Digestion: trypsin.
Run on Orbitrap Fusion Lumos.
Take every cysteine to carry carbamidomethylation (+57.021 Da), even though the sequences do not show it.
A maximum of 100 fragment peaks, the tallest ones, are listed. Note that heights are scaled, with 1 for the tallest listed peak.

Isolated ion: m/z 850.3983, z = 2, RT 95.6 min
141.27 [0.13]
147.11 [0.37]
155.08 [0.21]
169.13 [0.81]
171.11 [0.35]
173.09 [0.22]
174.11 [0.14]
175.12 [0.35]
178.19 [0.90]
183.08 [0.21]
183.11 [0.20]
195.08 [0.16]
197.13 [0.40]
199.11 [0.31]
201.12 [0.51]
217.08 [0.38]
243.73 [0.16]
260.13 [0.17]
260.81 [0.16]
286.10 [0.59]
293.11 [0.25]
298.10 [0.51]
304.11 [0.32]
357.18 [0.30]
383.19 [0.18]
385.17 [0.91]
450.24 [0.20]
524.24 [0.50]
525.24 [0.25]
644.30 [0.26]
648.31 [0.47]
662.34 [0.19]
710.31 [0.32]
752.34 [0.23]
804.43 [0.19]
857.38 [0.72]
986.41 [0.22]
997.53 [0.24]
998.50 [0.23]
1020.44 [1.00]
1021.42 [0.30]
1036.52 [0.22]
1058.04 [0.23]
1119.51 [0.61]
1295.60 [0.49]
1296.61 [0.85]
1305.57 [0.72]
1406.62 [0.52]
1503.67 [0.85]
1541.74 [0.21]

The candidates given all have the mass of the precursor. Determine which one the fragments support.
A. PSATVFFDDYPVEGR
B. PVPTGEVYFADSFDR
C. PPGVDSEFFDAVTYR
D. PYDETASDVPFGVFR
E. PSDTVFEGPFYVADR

Select B (PVPTGEVYFADSFDR).

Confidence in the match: high, 99%
Interpreted peaks:
m/z 175.12: y1
m/z 524.24: y4
m/z 710.31: y6
m/z 857.38: y7
m/z 1020.44: y8
m/z 1119.51: y9
m/z 1305.57: y11
m/z 1406.62: y12
m/z 1503.67: y13
m/z 752.34: y13^2
m/z 197.13: b2
m/z 169.13: a2
m/z 385.17: int(PTGE)